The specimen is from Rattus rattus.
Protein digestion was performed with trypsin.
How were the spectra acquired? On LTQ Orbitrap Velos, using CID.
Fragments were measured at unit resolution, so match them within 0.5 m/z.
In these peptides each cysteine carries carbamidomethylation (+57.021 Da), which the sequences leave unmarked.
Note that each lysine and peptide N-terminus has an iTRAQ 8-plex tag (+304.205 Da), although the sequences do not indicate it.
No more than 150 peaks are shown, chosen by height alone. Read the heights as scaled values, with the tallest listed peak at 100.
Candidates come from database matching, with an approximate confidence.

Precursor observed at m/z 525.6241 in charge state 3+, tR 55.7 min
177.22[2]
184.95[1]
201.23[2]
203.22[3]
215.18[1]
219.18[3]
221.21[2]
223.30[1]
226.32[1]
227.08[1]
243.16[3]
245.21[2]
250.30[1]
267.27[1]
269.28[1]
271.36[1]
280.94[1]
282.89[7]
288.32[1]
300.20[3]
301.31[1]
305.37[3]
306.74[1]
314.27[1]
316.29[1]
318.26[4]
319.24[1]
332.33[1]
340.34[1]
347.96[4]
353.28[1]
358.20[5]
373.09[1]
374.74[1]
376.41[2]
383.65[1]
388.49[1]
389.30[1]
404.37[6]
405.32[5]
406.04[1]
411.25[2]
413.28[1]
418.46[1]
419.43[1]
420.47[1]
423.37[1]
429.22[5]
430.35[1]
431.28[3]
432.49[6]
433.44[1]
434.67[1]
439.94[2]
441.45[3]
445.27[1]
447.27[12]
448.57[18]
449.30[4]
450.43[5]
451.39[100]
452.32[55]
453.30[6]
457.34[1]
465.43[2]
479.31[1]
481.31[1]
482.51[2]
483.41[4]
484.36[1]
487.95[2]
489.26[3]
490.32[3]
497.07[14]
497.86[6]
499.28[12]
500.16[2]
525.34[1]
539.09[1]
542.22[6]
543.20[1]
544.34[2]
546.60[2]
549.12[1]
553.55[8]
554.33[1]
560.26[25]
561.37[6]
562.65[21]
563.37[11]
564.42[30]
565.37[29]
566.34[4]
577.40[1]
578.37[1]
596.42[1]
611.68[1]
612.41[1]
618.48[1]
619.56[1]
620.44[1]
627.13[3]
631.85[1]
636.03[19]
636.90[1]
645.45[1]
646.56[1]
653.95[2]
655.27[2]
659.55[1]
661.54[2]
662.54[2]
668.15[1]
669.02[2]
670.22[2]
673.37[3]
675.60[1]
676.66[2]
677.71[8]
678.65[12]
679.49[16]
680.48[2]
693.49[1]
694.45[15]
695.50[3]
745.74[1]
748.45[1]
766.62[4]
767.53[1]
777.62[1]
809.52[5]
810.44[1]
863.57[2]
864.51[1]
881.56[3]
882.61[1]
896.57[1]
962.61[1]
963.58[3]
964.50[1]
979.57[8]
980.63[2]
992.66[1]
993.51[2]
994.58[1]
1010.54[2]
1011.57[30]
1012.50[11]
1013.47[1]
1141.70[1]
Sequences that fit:
1) FIDFLAIEM[Oxidation]R [35%]
2) another sequence or form [65%]
Neutral mass: 1573.850 Da
Fragment annotation: y5^2 at 318.26, y7^2 at 448.57, y3 at 451.39, y9-H2O^2 at 553.55, y9^2 or b7^2 at 562.65, y4 at 564.42, b4-H2O at 809.52, b4-H2O+i at 810.44, y8 at 1010.54, b6 at 1011.57, b6+i at 1012.50